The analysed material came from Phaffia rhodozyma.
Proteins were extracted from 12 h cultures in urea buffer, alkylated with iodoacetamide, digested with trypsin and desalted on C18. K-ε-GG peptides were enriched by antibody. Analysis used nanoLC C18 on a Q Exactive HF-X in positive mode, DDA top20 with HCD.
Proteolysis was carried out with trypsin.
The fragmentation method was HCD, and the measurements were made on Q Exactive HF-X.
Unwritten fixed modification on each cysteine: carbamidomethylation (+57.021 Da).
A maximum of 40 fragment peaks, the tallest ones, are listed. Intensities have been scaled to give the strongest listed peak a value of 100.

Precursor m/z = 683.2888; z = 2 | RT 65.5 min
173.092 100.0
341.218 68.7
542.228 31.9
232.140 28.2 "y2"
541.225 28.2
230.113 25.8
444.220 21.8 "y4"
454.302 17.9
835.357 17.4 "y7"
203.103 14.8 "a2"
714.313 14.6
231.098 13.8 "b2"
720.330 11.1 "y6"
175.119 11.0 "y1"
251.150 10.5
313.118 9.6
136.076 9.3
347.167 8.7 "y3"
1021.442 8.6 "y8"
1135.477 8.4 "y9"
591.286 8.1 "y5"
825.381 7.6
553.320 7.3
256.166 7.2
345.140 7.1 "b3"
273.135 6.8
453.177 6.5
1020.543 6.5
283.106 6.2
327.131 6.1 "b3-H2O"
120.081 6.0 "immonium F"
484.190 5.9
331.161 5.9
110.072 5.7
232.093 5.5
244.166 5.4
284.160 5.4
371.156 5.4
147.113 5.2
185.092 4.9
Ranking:
1) TENWDEFPN(+0.98)GR (confident)
Modified residues: deamidation on N9
Formula: C59H80N16O22
Precursor mass error: -0.2 ppm
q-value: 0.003
From protein: Methylenetetrahydrofolate reductase (A0A0F7SQL2)
Order taken from the database: T1-E2